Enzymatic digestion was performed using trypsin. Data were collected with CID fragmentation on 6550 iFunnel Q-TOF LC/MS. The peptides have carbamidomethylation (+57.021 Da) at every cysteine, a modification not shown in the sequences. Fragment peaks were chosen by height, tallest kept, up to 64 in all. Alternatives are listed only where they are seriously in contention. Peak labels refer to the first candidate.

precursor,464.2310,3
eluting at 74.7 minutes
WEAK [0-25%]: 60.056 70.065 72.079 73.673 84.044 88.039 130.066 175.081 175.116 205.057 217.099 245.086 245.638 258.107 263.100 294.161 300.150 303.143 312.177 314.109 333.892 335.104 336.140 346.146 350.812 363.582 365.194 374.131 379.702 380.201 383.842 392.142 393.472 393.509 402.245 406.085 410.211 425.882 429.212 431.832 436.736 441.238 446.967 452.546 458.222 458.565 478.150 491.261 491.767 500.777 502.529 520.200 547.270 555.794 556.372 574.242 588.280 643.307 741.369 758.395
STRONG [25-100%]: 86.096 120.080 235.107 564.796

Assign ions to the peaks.
  175.116 y1 +R
  312.177 y2 +H
  758.395 y6
  379.702 y6^2
  564.796 y9^2 +EQI
  263.100 b2 +DF
  392.142 b3 +E
  520.200 b4 +Q
  741.369 y6-NH3
  491.261 y8-H2O^2
  491.767 y8-NH3^2
  555.794 y9-H2O^2
  245.086 b2-H2O
  374.131 b3-H2O
  88.039 a1
  235.107 a2
  458.222 prec-H2O^3
  258.107 int EQ
  84.044 immonium E-H2O
  86.096 immonium L/I
  120.080 immonium F

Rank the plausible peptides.
DFEQIGEFLHR
Match probability: 99%